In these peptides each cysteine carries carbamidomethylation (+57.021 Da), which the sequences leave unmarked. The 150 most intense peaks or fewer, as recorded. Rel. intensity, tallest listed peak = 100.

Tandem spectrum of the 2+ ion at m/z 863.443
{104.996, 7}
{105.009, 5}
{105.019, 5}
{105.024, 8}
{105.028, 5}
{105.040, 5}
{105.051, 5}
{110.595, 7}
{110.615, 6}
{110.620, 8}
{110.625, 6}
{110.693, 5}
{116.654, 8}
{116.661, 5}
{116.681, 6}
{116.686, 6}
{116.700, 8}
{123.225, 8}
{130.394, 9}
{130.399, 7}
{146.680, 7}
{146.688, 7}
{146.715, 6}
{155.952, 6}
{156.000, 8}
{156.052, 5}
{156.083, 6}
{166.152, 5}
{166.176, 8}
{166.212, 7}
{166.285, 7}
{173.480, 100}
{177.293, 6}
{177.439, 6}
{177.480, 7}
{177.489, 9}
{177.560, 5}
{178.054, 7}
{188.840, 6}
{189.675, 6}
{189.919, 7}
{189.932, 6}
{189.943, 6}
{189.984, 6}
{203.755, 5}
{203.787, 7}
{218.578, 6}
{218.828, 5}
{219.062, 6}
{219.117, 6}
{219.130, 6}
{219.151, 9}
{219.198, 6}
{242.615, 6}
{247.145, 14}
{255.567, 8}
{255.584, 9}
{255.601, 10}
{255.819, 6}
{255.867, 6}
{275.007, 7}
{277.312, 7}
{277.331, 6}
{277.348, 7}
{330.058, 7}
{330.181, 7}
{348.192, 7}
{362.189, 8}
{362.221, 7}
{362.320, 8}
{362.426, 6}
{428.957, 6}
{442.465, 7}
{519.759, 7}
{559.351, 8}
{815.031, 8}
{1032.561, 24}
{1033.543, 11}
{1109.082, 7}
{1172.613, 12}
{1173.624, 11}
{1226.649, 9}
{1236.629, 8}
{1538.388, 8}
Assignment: VFTAAGM[Oxidation]TATAEGEILK - very likely, 90%
Modifications: oxidation on M7
Elemental formula: C75H124N18O26S
Protein: Uncharacterized protein (DVU_0133, Q72FT0)
Location: 92-108
Stretches of unproven order: V1-F2, G6-M7, T8-E12, G13-K17
Labelled peaks: 559.351 y5, 1032.561 y10, 1236.629 y12, 247.145 b2, 348.192 b3, 1172.613 y12-64, 330.181 b3-18, 219.151 a2, 1173.624 y12-64+i

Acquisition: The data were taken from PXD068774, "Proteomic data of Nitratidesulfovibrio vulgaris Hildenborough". Source organism: Nitratidesulfovibrio vulgaris str. Hildenborough. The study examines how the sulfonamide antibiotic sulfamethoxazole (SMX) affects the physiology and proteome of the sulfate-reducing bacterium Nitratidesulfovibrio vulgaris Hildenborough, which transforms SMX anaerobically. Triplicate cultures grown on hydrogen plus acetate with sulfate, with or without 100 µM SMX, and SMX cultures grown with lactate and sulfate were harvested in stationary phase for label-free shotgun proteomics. Sample details: strain: Hildenborough DSM 644; material: whole cell pellet; treatment: no sulfamethoxazole; dose: 0 µM; medium: hydrogen, acetate, sulfate; time: day 31, late stationary phase; extract: tryptic digest of crude extract. The protease here was trypsin. The measurements used Orbitrap Fusion as the mass spectrometer and HCD for fragmentation.